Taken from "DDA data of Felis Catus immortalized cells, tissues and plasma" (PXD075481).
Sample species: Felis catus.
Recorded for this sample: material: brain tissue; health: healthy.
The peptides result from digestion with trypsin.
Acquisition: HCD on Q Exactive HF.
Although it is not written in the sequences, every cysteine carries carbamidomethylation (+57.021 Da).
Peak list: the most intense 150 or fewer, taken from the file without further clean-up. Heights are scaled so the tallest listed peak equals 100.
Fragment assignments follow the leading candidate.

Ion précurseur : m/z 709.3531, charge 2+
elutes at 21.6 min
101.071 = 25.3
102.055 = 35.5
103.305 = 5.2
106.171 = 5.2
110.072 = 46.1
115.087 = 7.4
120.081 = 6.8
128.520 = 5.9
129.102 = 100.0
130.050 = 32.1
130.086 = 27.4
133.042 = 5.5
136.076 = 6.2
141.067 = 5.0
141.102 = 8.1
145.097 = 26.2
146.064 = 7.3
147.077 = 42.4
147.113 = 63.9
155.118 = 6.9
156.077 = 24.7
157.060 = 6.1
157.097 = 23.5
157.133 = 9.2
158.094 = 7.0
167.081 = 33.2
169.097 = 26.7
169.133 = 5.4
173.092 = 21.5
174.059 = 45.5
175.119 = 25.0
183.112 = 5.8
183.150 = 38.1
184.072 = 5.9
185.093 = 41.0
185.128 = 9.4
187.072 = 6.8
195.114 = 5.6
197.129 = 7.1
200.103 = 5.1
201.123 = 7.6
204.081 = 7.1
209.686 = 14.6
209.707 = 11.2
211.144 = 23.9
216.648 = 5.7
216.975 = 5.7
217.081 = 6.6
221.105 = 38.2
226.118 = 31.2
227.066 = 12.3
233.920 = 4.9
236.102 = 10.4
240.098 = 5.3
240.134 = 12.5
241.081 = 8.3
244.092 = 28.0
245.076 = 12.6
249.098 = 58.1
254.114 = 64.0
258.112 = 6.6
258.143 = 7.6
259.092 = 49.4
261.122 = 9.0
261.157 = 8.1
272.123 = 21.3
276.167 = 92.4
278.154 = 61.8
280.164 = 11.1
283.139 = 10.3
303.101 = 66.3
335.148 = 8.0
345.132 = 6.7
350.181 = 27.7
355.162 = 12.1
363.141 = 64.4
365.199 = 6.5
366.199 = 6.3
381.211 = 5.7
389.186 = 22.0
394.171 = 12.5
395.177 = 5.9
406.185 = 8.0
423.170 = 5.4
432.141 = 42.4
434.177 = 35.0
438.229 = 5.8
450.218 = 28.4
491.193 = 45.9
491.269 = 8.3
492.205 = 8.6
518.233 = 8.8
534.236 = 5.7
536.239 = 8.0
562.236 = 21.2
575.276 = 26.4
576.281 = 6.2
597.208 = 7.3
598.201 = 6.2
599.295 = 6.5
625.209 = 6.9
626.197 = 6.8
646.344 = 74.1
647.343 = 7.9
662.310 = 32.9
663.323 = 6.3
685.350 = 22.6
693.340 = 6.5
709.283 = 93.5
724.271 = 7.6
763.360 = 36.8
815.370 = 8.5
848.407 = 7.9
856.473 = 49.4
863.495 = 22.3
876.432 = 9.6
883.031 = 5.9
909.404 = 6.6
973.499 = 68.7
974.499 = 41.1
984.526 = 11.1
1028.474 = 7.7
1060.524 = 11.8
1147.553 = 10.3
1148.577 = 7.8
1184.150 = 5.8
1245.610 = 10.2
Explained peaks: 101.071 -> imm Q | 102.055 -> imm E | 110.072 -> imm H | 129.102 -> y1-H2O | 130.086 -> y1-NH3 | 147.113 -> y1 | 200.103 -> int(AGA) | 221.105 -> a2 | 226.118 -> int(GAP) | 249.098 -> b2 | 258.143 -> y2-H2O | 335.148 -> a3 | 345.132 -> b3-H2O | 363.141 -> b3 | 406.185 -> a4 | 434.177 -> b4 | 450.218 -> y4 | 491.193 -> b5 | 562.236 -> b6 | 646.344 -> y6 | 647.343 -> y6 iso1 | 856.473 -> y8 | 984.526 -> y10
Interpretation: [-17.0265]-QHNAGAPLPVSSEK
Confidence in the match: 0.99
Close rivals: -
Modified residues: cyclisation to pyroglutamate on the N-terminus
Molecular formula: C61H96N18O21
Calculated mass: 1416.6997 Da
Precursor error: -5.7 ppm
Matched intensity: 31%
Source protein: Exocyst complex component Sec3 PIP2-binding N-terminal domain-containing protein (EXOC1, A0ABI7W1P4)
Protein positions: 588-601
Residues whose order the peaks leave open: Q1-H2, P7-L8, P9-V10, S11-E13